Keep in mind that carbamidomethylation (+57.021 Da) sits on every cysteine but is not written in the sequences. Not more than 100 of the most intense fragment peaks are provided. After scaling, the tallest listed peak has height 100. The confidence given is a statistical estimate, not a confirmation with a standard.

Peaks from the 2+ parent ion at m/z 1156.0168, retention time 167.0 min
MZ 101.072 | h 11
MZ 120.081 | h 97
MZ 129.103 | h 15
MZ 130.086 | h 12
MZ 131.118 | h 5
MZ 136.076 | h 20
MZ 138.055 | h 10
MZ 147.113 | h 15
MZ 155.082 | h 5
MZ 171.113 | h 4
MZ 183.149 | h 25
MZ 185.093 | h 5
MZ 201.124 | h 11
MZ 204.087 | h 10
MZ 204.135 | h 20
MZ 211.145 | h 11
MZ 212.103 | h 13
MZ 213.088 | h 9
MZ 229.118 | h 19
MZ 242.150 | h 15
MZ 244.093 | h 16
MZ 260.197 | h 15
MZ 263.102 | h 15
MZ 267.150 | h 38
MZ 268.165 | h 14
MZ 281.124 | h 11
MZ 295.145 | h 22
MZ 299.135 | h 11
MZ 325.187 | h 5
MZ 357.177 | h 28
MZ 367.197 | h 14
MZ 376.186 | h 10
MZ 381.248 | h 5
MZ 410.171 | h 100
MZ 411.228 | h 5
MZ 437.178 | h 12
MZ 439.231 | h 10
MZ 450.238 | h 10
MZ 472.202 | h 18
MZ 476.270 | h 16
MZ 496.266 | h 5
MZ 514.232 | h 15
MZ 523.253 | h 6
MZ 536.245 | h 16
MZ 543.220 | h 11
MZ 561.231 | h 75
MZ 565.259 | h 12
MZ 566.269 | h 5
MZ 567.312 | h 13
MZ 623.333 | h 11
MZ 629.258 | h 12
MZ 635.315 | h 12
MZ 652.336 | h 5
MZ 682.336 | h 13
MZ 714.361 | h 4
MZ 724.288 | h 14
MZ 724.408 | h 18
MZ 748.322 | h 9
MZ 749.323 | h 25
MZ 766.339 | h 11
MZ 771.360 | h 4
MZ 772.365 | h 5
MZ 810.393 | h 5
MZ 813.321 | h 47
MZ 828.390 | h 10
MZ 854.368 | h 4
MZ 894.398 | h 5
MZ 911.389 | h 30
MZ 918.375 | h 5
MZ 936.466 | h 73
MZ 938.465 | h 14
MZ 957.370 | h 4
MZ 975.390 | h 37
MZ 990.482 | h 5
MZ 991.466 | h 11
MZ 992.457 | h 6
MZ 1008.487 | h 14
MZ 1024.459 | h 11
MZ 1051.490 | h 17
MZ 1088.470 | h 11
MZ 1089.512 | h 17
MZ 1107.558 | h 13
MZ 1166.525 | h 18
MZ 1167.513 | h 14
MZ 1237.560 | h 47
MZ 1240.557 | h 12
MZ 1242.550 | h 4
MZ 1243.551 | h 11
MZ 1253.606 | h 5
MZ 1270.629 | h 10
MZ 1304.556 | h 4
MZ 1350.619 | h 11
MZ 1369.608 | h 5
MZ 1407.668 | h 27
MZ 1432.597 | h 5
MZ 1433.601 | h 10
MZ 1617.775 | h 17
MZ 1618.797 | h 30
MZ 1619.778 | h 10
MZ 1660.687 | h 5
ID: FFDLQDLENTIGSW(+15.99)DM(+15.99)YGK, probability 75%
Explained peaks:
101.072 immonium Q
120.081 immonium F
129.103 y1-H2O
130.086 y1-NH3
136.076 immonium Y
147.113 y1
204.135 y2
267.150 a2
295.145 b2
357.177 internal DLQ
367.197 y3
376.186 internal FDL
410.171 b3
450.238 y4-CH4SO
472.202 internal DLQD
514.232 y4
523.253 b4
565.259 y5-CH4SO
629.258 y5
748.322 b6-H2O
749.323 b6-NH3
766.339 b6
813.321 y6-H2O
854.368 y7-CH4SO
911.389 y8-CH4SO
918.375 y7
957.370 y8-H2O
975.390 y8
1088.470 y9
1432.597 y12

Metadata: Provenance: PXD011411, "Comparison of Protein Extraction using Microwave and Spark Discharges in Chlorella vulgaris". The sample comes from Chlorella vulgaris. Recorded for this sample: material: whole cells; treatment: spark discharge; extract: pellet; time: directly processed. Protease: trypsin. Fragmentation by HCD; spectra measured on Q Exactive.